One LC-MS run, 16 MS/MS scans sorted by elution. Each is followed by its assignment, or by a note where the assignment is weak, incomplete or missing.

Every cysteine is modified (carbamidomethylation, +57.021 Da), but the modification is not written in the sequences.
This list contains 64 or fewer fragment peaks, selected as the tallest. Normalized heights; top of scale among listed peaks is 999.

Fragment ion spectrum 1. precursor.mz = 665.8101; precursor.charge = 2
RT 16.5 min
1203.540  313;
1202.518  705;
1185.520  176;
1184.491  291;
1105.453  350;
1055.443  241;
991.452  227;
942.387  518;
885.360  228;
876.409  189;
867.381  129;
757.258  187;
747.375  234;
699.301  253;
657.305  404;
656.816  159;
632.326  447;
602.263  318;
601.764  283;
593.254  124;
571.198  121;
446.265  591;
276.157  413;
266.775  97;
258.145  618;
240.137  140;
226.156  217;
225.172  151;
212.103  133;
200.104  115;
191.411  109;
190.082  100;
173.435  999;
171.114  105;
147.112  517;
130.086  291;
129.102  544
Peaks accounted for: y_11 = 1202.518 | y_2-H2O = 258.145 | y_4 = 446.265 | y_1-H2O = 129.102 | b_9 = 942.387 | y_1 = 147.112 | y_6 = 632.326 | y_2 = 276.157 | precursor-NH3++ = 657.305 | y_10 = 1105.453 | y_11++ M+1 = 602.263 | y_1-NH3 = 130.086 | b_11 = 1184.491 | y_11++ = 601.764 | b_6 = 699.301 | b_10 = 1055.443 | b_8 = 885.360 | b_2 = 226.156 | y_8 = 876.409 | precursor-H2O++ = 656.816 | internal-PN = 212.103 | y_11-NH3++ = 593.254 | internal-PNDED = 571.198 | internal-GI = 171.114
Peptide candidates: {"KPNDEDAN[Deamidated]GIEK": "confident"}
Chemical formula: C54H87N15O24 | Backbone bonds with an ion: 8 of 11 | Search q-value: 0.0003 | Organism: Fusobacterium nucleatum | Precursor neutral mass: 1329.606 Da | Order taken from the database: N3-D4, E5-D6, A7-N8

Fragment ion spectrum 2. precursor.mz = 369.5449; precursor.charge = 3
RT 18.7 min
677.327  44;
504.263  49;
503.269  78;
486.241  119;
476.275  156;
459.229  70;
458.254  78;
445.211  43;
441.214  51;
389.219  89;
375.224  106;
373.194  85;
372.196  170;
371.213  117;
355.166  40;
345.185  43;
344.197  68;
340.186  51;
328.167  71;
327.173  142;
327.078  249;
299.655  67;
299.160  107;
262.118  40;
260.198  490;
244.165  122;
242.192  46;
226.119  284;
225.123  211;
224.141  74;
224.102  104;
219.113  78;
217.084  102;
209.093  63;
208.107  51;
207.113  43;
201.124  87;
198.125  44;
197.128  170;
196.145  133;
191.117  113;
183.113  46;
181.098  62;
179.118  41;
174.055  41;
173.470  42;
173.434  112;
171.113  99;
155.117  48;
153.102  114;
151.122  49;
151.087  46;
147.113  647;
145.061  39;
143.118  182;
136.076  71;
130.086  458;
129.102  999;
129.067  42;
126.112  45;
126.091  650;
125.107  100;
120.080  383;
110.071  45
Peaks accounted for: y_1-H2O = 129.102 | y_1 = 147.113 | y_2 = 260.198 | y_1-NH3 = 130.086 | Imm-F = 120.080 | b_2-NH3 = 225.123 | a_1 = 143.118 | b_3-NH3 = 372.196 | y_4 = 476.275 | b_4-NH3 = 486.241 | b_3-H2O = 371.213 | y_3 = 375.224 | b_1 = 171.113 | b_3 = 389.219 | b_4 = 503.269 | b_2-H2O = 224.141
Peptide candidates: {"[Acetyl]-KAFNKTDLK": "probable"}
Chemical formula: C50H83N13O15 | Backbone bonds with an ion: 7 of 8 | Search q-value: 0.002 | Organism: Fusobacterium nucleatum | Precursor neutral mass: 1105.613 Da | Order taken from the database: A2-F3

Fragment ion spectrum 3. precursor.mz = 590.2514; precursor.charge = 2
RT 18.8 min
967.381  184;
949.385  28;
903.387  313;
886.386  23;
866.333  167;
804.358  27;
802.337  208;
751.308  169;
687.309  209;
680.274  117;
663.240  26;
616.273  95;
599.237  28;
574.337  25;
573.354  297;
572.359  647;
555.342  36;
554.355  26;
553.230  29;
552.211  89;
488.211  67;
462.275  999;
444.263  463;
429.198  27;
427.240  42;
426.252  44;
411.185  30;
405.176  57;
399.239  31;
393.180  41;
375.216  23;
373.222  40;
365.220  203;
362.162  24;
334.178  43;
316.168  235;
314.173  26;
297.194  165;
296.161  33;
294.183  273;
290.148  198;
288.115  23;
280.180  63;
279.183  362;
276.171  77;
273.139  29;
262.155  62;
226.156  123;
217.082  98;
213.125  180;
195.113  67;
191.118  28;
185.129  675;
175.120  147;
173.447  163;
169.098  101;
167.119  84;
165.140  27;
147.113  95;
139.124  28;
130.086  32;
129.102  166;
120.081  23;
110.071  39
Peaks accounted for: a_2 = 185.129 | y_8-CH4SO = 903.387 | y_6-CH4SO = 687.309 | y_7-CH4SO = 802.337 | y_2 = 290.148 | y_8 = 967.381 | b_2 = 213.125 | y_6 = 751.308 | y_7 = 866.333 | y_1 = 175.120 | y_5 = 680.274 | y_5-CH4SO = 616.273 | y_4 = 552.211 | y_4-CH4SO = 488.211 | b_2-H2O = 195.113 | y_3 = 405.176 | b_3-H2O = 296.161 | b_4-H2O = 411.185 | y_8-H2O = 949.385 | b_4 = 429.198 | b_3 = 314.173 | y_5-NH3 = 663.240
Peptide candidates: {"[Acetyl]-GLTDAQM[Oxidation]DDR": "likely"}
Precursor neutral mass: 1178.488 Da

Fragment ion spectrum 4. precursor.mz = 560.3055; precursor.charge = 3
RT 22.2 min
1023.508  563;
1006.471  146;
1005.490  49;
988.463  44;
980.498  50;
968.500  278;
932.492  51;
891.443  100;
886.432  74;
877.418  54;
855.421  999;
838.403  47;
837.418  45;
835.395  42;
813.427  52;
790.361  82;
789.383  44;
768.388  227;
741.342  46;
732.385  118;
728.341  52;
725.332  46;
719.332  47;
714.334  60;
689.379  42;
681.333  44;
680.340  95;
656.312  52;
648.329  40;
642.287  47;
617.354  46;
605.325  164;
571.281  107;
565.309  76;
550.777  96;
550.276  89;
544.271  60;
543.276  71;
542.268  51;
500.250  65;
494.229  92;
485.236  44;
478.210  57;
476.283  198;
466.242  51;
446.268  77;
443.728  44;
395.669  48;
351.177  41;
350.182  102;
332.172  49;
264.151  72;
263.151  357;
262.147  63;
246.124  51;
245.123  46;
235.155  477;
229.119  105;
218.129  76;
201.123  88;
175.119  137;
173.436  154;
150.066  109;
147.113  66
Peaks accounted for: y_6 = 732.385 | y_1 = 147.113 | y_8 = 932.492 | y_5 = 617.354 | b_6 = 648.329
Peptide candidates: {"VAGKYEVSLN[Deamidated]NIKDK": "possible"}
Precursor neutral mass: 1677.895 Da

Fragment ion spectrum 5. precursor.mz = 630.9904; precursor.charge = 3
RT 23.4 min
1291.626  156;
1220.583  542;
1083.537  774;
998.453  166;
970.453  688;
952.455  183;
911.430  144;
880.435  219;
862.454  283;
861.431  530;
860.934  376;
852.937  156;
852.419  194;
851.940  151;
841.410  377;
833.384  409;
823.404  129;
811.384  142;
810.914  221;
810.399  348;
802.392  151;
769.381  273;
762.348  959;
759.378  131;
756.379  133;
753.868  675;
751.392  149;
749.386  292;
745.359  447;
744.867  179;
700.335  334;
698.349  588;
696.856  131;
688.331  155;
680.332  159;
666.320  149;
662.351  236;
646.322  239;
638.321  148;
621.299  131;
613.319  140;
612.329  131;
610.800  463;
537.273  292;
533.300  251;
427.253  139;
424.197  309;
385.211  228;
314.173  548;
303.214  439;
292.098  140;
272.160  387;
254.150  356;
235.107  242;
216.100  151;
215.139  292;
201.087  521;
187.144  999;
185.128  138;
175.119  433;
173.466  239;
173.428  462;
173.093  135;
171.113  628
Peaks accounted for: none
Peptide candidates: unknown
Precursor neutral mass: 1889.949 Da

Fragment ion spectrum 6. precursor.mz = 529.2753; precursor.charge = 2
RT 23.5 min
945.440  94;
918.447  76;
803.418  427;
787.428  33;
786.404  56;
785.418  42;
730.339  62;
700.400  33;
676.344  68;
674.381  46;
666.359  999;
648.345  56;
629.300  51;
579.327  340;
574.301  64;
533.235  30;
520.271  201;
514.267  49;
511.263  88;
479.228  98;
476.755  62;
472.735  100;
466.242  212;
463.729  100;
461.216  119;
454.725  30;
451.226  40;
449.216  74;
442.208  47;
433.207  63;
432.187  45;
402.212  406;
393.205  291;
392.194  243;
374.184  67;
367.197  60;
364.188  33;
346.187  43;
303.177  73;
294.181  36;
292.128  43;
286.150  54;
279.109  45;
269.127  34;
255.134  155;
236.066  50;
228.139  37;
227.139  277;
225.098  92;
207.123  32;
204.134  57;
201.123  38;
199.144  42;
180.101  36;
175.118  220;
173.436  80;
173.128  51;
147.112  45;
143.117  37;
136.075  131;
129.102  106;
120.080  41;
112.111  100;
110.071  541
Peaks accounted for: y_5 = 666.359 | Imm-H = 110.071 | y_6 = 803.418 | y_6++ = 402.212 | y_4 = 579.327 | y_6-H2O++ = 393.205 | a_2 = 227.139 | b_3 = 392.194 | y_1 = 175.118 | y_3 = 466.242 | precursor-H2O++ = 520.271 | b_2 = 255.134 | Imm-Y = 136.075 | b_4-H2O = 461.216 | a_1 = 112.111 | b_4 = 479.228 | internal-HS = 225.098 | y_7 = 918.447 | y_3-NH3 = 449.216 | y_2 = 303.177 | b_3-H2O = 374.184 | b_5-H2O = 574.301 | y_5-H2O = 648.345 | y_2-NH3 = 286.150 | internal-SL-CO = 173.128 | internal-YQ = 292.128 | internal-SL = 201.123 | internal-SLY = 364.188
Peptide candidates: {"[Delta:H(2)C(2)]-LDHSLYQR": "probable"}
Backbone bonds with an ion: 7 of 7 | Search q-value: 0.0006 | Organism: Fusobacterium nucleatum | Precursor neutral mass: 1056.536 Da | Order taken from the database: none

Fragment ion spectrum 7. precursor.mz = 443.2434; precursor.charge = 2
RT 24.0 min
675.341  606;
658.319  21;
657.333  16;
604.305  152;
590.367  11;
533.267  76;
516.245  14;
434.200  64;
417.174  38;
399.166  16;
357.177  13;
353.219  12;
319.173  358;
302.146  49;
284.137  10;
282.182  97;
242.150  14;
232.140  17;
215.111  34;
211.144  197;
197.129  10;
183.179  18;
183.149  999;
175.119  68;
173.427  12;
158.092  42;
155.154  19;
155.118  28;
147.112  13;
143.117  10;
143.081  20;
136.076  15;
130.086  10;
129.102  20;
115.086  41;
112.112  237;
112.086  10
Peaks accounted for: a_2 = 183.149 | y_7 = 675.341 | y_3 = 319.173 | b_2 = 211.144 | y_6 = 604.305 | b_3 = 282.182 | y_5 = 533.267 | y_1 = 175.119 | y_4 = 434.200 | y_3-NH3 = 302.146 | y_1-NH3 = 158.092 | internal-AA-CO = 115.086 | y_4-NH3 = 417.174 | y_2-NH3 = 215.111 | y_7-NH3 = 658.319 | internal-AA = 143.081 | y_2 = 232.140 | y_7-H2O = 657.333 | y_5-NH3 = 516.245 | internal-AAV = 242.150 | internal-AAVD = 357.177 | b_4 = 353.219 | Imm-R-NH3 = 112.086
Peptide candidates: {"[Delta:H(2)C(2)]-AIAAVDSGR": "probable"}
Backbone bonds with an ion: 7 of 8 | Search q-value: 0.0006 | Organism: Fusobacterium nucleatum | Precursor neutral mass: 884.472 Da | Order taken from the database: A1-I2

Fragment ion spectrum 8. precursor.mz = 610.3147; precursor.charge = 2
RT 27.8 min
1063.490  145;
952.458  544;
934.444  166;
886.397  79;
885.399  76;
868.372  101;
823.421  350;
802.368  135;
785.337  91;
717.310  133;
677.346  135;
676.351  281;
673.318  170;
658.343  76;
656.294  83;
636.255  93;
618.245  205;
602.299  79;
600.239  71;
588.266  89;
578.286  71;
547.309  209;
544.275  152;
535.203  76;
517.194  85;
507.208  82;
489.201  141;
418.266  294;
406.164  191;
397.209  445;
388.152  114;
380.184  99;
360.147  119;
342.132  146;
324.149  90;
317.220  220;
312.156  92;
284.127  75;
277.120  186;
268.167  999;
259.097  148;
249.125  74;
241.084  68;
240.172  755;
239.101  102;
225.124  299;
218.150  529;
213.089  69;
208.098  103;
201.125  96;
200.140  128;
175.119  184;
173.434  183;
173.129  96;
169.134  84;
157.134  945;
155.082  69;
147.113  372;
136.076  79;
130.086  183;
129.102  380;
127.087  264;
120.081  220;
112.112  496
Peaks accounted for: b_2 = 268.167 | a_2 = 240.172 | y_8 = 952.458 | y_2 = 218.150 | a_1 = 112.112 | b_3 = 397.209 | y_1-H2O = 129.102 | y_1 = 147.113 | y_7 = 823.421 | y_4 = 418.266 | y_6 = 676.351 | y_3 = 317.220 | Imm-F = 120.081 | y_5 = 547.309 | internal-EFE = 406.164 | internal-EF = 277.120 | y_1-NH3 = 130.086 | b_5 = 673.318 | y_8-H2O = 934.444 | b_4 = 544.275 | y_9-NH3 = 1063.490 | b_6 = 802.368 | y_2-H2O = 200.140 | internal-EFE-H2O = 388.152 | b_3-NH3 = 380.184 | y_2-NH3 = 201.125 | b_6-NH3 = 785.337 | b_5-NH3 = 656.294 | internal-FEET = 507.208 | b_7-H2O M+1 = 886.397 | b_7-H2O = 885.399 | y_6-H2O = 658.343 | internal-EFEE = 535.203 | internal-EF-CO = 249.125
Peptide candidates: {"[Delta:H(2)C(2)]-IQEFEETVAK": "probable"}
Backbone bonds with an ion: 8 of 9 | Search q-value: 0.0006 | Organism: Fusobacterium nucleatum | Precursor neutral mass: 1218.615 Da | Order taken from the database: I1-Q2

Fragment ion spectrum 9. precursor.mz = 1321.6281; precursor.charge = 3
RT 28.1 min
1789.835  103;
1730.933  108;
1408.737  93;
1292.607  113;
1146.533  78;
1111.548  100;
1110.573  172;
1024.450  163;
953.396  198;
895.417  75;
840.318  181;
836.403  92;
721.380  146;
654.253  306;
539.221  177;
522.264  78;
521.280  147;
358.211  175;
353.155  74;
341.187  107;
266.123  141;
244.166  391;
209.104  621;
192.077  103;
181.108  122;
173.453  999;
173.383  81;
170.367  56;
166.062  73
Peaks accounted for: b_2 = 209.104 | y_2 = 244.166 | b_7 = 654.253 | b_10 = 953.396 | b_9 = 840.318 | b_6 = 539.221 | y_3 = 358.211 | b_11 = 1024.450 | y_4 = 521.280 | y_6 = 721.380 | b_3 = 266.123 | a_2 = 181.108 | y_11 = 1292.607 | y_3-NH3 = 341.187 | y_7 = 836.403 | b_4 = 353.155
Peptide candidates: {"AHGSGEN[Deamidated]GEIAYNSLNNIKEEVKVDNQVDDTVYNPK picked at isotope +1": "probable"}
Chemical formula: C168H261N47O64 | Backbone bonds with an ion: 14 of 35 | Organism: Fusobacterium nucleatum | Precursor neutral mass: 3961.862 Da (M+1 peak) | Order taken from the database: A1-H2, G5-E6, G8-E9, Y12-D25, N26-D29, T31-V32, P35-K36

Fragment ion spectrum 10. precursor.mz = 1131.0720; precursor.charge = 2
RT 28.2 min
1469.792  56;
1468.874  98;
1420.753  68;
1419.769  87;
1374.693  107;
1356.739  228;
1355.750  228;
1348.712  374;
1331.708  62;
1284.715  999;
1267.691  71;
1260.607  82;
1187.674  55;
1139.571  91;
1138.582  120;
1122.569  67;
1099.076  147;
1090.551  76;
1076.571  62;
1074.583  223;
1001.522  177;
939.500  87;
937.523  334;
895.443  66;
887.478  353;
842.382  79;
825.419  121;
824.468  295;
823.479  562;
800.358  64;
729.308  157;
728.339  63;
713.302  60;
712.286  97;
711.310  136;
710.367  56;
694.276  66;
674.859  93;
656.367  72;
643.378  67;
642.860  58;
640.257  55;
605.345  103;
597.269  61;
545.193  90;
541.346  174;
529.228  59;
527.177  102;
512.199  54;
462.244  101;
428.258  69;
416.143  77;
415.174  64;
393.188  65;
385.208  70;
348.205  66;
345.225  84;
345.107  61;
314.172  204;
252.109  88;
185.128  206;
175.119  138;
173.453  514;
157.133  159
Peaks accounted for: y_12-CH4SO = 1284.715 | y_8-CH4SO = 823.479 | y_12 = 1348.712 | y_8 = 887.478 | y_9-CH4SO = 937.523 | y_13-CH4SO = 1355.750 | y_10-CH4SO = 1074.583 | b_2 = 185.128 | b_3 = 314.172 | y_9 = 1001.522 | y_5-CH4SO = 541.346 | a_2 = 157.133 | b_7 = 729.308 | precursor-CH4SO++ = 1099.076 | y_1 = 175.119 | y_10 = 1138.582 | y_5 = 605.345 | internal-PLHN = 462.244 | b_7-NH3 = 712.286 | y_12++ = 674.859 | y_13 = 1419.769 | y_3 = 345.225 | b_12 = 1260.607 | b_8 = 842.382 | internal-AN[Deamidated]ND = 416.143 | b_4 = 385.208 | precursor-NH3++ = 1122.569 | internal-PLH = 348.205 | y_12-NH3 = 1331.708 | internal-N[Deamidated]ND = 345.107 | y_12-CH4SO++ = 642.860
Peptide candidates: {"AIEAN[Deamidated]NDLAPLHNPANLM[Oxidation]GIR": "possible", "AIEANN[Deamidated]DLAPLHNPANLM[Oxidation]GIR": "possible"}
Organism: Fusobacterium nucleatum | Precursor neutral mass: 2260.129 Da

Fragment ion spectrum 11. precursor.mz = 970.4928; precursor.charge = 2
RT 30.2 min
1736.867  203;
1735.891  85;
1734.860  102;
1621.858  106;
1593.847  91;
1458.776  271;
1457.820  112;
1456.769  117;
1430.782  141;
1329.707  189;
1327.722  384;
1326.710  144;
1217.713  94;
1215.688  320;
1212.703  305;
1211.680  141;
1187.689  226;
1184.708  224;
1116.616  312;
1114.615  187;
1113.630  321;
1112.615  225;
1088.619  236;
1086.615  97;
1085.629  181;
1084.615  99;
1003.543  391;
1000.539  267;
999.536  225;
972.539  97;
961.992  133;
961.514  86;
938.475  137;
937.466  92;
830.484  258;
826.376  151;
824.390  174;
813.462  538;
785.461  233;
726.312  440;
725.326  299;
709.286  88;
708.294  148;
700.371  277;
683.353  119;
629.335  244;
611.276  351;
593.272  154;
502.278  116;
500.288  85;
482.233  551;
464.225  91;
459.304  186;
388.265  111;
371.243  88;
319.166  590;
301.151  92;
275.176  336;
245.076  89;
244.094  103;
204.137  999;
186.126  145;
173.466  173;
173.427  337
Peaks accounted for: y_2 = 204.137 | y_3 = 319.166 | y_4 = 482.233 | b_7 = 813.462 | b_8 = 1003.543 | y_5 = 611.276 | b_10 = 1215.688 | b_9 = 1116.616 | y_6 = 725.326 | b_6 = 700.371 | b_12 = 1458.776 | b_5 = 629.335 | a_9 = 1088.619 | a_7 = 785.461 | a_10 = 1187.689 | b_14 = 1736.867 | y_7 = 824.390 | y_5-H2O = 593.272 | y_6-NH3 = 708.294 | y_2-H2O = 186.126 | a_12 = 1430.782 | precursor-NH3++ = 961.992 | b_6-NH3 = 683.353 | b_8++ = 502.278 | b_13 = 1621.858 | internal-NE = 244.094 | y_8 = 937.466 | y_3-H2O = 301.151 | y_4-H2O = 464.225 | a_13 = 1593.847 | b_3 = 371.243 | b_4 = 500.288
Peptide candidates: {"LTREEAIW[Trp->Kynurenin]LVNEYDGK": "probable"}
Chemical formula: C86H134N22O29 | Backbone bonds with an ion: 12 of 15 | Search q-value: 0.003 | Organism: Fusobacterium nucleatum | Precursor neutral mass: 1938.971 Da | Order taken from the database: L1-R3, G15-K16

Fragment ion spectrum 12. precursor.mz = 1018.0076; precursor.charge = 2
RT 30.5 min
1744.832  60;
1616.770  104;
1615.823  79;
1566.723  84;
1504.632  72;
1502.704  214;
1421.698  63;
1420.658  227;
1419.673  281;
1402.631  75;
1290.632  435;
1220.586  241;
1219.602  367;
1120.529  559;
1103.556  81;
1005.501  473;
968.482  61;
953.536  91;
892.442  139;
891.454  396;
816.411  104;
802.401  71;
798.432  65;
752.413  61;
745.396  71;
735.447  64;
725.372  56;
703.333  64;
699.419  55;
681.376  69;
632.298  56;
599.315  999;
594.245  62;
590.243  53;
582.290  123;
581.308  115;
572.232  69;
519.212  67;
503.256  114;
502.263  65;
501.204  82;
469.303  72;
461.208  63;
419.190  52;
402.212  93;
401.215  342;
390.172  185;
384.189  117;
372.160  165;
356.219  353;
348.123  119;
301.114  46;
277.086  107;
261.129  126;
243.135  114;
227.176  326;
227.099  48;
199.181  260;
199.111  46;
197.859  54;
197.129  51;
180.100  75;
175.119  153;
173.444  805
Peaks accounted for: none
Peptide candidates: no reliable match
Precursor neutral mass: 2034.001 Da

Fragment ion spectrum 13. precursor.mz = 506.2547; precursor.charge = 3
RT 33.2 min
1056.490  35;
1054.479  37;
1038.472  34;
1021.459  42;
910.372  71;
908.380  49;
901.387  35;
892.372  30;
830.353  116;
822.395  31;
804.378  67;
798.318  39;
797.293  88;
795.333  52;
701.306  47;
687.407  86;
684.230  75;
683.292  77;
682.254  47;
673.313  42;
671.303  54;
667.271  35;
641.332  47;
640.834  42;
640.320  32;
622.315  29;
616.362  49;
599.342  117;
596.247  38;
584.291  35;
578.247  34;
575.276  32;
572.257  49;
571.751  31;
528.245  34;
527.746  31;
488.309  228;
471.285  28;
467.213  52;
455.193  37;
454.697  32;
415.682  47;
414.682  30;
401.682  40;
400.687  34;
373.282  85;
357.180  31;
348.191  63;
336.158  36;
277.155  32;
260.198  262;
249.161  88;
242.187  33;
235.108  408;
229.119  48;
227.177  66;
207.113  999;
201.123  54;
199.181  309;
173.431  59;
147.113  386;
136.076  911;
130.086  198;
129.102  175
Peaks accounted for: a_2 = 207.113 | Imm-Y = 136.076 | b_2 = 235.108 | y_1 = 147.113 | internal-LI-CO = 199.181 | y_2 = 260.198 | y_4 = 488.309 | y_1-NH3 = 130.086 | y_1-H2O = 129.102 | y_5-NH3 = 599.342 | b_7 = 830.353 | internal-YL-CO = 249.161 | y_6 = 687.407 | y_3 = 373.282 | b_6-H2O = 683.292 | internal-LI = 227.177 | b_3 = 348.191 | internal-IS = 201.123 | internal-LISE[Cation:Al] = 467.213 | y_5 = 616.362 | internal-DL = 229.119 | b_6 = 701.306 | a_6 = 673.313 | b_8 = 901.387 | y_9 = 1056.490 | y_9-H2O = 1038.472 | y_2-H2O = 242.187 | internal-YL = 277.155 | internal-QDL = 357.180 | y_4-NH3 = 471.285
Peptide candidates: {"AYLISEEAQDLLK + an aluminium ion in place of three protons (+23.958 Da) (site open)": "probable"}
Organism: Fusobacterium nucleatum | Precursor neutral mass: 1515.742 Da

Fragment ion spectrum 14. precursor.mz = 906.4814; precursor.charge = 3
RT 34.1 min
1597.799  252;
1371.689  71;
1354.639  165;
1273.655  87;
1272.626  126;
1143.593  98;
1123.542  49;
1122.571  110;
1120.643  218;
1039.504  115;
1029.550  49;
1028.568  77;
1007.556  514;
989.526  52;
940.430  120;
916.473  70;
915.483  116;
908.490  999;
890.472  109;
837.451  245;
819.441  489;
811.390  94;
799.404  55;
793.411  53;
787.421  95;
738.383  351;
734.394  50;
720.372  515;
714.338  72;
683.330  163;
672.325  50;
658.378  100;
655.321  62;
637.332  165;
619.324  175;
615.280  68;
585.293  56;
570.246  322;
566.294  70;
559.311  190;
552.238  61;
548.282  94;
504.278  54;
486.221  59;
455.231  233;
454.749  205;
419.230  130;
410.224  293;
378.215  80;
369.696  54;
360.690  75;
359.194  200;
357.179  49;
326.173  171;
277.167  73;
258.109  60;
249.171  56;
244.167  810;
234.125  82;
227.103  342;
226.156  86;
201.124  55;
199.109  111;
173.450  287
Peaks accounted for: b_9 = 908.490 | y_2 = 244.167 | b_7-H2O = 720.372 | b_10 = 1007.556 | b_8-H2O = 819.441 | b_7 = 738.383 | internal-PE = 227.103 | internal-PEVED = 570.246 | b_8-H2O++ = 410.224 | y_14 = 1597.799 | b_8 = 837.451 | b_11 = 1120.643 | b_9++ = 454.749 | y_3 = 359.194 | y_5 = 559.311 | b_6-H2O = 619.324 | internal-PEV = 326.173 | b_6 = 637.332 | internal-PEVEDI = 683.330 | b_8++ = 419.230 | y_11 = 1272.626 | y_8 = 915.483 | internal-PE-CO = 199.109 | b_9-H2O = 890.472 | y_6 = 658.378 | y_10 = 1143.593 | y_7 = 787.421 | b_5-H2O = 548.282 | y_2-H2O = 226.156 | b_3 = 378.215 | y_9 = 1028.568 | b_7-H2O++ = 360.690 | b_2 = 277.167 | b_5 = 566.294 | internal-QE = 258.109 | internal-EDIQ = 486.221 | a_2 = 249.171 | internal-TV = 201.124 | y_14++ = 799.404 | b_7++ = 369.696 | b_10++ = 504.278 | internal-DIQ = 357.179
Peptide candidates: {"[Delta:H(2)C(2)]-IHTSTATVAVLPEVEDIQEVTVDPK": "probable"}
Backbone bonds with an ion: 18 of 24 | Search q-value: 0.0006 | Organism: Fusobacterium nucleatum | Precursor neutral mass: 2716.422 Da | Order taken from the database: I1-H2, S4-T5, P12-V14, T21-V22, P24-K25

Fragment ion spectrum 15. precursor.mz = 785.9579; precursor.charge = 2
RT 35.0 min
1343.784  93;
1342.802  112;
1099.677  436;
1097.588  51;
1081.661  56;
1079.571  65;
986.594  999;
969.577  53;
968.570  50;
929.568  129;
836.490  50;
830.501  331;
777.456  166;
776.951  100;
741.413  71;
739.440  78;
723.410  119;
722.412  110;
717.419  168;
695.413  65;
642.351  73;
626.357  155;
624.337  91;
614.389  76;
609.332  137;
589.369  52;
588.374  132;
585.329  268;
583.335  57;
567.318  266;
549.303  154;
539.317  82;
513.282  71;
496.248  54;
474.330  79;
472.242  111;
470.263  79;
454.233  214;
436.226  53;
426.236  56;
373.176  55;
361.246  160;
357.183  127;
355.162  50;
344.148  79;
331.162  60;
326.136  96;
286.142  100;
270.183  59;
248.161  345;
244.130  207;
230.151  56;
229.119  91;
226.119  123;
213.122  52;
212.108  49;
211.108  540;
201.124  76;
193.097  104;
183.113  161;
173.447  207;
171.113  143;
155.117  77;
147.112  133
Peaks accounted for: y_9 = 986.594 | b_2-H2O = 211.108 | y_10 = 1099.677 | y_2 = 248.161 | y_7 = 830.501 | b_5 = 585.329 | b_5-H2O = 567.318 | b_4-H2O = 454.233 | internal-DK = 244.130 | y_6 = 717.419 | precursor-NH3++ = 777.456 | y_3 = 361.246 | b_10++ = 549.303 | internal-IG = 171.113 | y_1 = 147.112 | y_5 = 588.374 | y_8 = 929.568 | b_7-H2O = 723.410 | y_12 = 1342.802 | b_4 = 472.242 | precursor-H2O++ = 776.951 | b_3-H2O = 326.136 | b_2 = 229.119 | b_6-H2O = 624.337 | y_4 = 474.330 | b_3 = 344.148 | internal-IENL = 470.263 | a_2 = 201.124 | y_11++ = 614.389 | b_6 = 642.351 | b_7 = 741.413 | b_10-H2O = 1079.571 | internal-SDK = 331.162 | internal-IGV = 270.183 | y_2-H2O = 230.151 | y_10-H2O = 1081.661 | y_9-NH3 = 969.577 | b_10 = 1097.588 | b_8-H2O = 836.490 | y_9-H2O = 968.570
Peptide candidates: {"[Acetyl]-VSDKIGVIENLLTK": "probable"}
Chemical formula: C70H123N17O23 | Backbone bonds with an ion: 12 of 13 | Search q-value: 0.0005 | Organism: Fusobacterium nucleatum | Precursor neutral mass: 1569.901 Da | Order taken from the database: V1-S2

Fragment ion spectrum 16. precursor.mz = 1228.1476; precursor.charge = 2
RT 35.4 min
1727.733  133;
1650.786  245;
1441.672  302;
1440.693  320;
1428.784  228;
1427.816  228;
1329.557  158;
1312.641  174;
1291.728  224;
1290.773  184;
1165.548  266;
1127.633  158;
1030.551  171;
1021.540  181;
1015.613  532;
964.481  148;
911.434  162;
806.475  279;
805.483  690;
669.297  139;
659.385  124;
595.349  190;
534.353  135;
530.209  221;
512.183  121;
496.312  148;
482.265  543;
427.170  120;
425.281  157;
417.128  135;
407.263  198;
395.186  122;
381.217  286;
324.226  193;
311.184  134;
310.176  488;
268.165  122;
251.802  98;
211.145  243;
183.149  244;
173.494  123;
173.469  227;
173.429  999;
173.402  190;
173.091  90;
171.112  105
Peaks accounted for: y_7 = 805.483 | y_4 = 482.265 | y_9 = 1015.613 | y_2 = 310.176 | b_13 = 1440.693 | y_3 = 381.217 | b_11 = 1165.548 | b_15 = 1650.786 | internal-PL-CO = 183.149 | internal-PL = 211.145 | y_12 = 1427.816 | b_5 = 530.209 | internal-LPL = 324.226 | y_5 = 595.349 | b_12 = 1312.641 | internal-PLLTA = 496.312 | internal-GEN[Deamidated]D = 417.128 | b_2 = 171.112 | internal-AT = 173.091
Peptide candidates: {"LGEN[Deamidated]DIATNVHFQPLPLLTAYK": "probable"}
Chemical formula: C113H175N27O34 | Backbone bonds with an ion: 11 of 21 | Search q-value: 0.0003 | Organism: Fusobacterium nucleatum | Precursor neutral mass: 2454.281 Da | Order taken from the database: L1-G2, E3-D5, I6-V10, P14-L15, P16-L17, Y21-K22

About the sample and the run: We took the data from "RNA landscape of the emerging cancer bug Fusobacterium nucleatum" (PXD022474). Sample origin: Fusobacterium nucleatum subsp. nucleatum ATCC 23726. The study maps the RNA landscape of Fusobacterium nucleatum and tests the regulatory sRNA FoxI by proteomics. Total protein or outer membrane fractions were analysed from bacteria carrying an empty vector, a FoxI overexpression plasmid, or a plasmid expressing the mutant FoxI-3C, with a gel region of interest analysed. Proteins alkylated, acetone precipitated and trypsin digested; peptides desalted and analysed by nano LC-MS/MS on an Orbitrap Fusion with PicoView ion source. The sample: strain: ATCC 23726. The digesting enzyme was trypsin. Peptides were fragmented with HCD and the spectra were recorded on Orbitrap Fusion.